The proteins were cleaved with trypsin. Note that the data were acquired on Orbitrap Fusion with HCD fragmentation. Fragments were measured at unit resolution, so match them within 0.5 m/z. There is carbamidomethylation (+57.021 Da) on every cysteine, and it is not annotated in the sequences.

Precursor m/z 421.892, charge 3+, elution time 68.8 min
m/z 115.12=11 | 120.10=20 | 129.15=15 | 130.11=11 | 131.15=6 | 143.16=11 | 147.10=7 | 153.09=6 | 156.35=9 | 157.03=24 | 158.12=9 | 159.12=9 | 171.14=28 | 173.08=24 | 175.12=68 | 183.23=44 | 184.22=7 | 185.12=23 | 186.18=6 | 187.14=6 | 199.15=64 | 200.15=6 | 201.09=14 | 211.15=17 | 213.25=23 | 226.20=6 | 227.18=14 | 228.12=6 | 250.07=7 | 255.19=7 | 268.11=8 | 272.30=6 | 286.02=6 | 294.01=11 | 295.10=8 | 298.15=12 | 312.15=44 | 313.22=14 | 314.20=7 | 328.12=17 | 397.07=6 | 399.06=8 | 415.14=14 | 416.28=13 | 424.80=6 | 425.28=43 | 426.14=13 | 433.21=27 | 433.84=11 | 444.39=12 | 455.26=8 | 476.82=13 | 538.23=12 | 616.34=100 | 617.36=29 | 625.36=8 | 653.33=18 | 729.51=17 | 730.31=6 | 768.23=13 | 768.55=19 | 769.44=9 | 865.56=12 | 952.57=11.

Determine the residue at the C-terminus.
The residue is arginine (R).

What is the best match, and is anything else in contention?
TPISPDDLLHR
Confidence in the match: 99%
Other contenders: none

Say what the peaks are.
  171.14 a_2
  175.12 y_1
  199.15 b_2
  213.25 y_3++
  312.15 y_2 or b_3
  425.28 y_3
  426.14 y_3 isotope
  433.21 y_7++
  476.82 y_8++ or b_9++
  538.23 y_4
  653.33 y_5
  865.56 y_7
  952.57 y_8 or b_9

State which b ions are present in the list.
b2.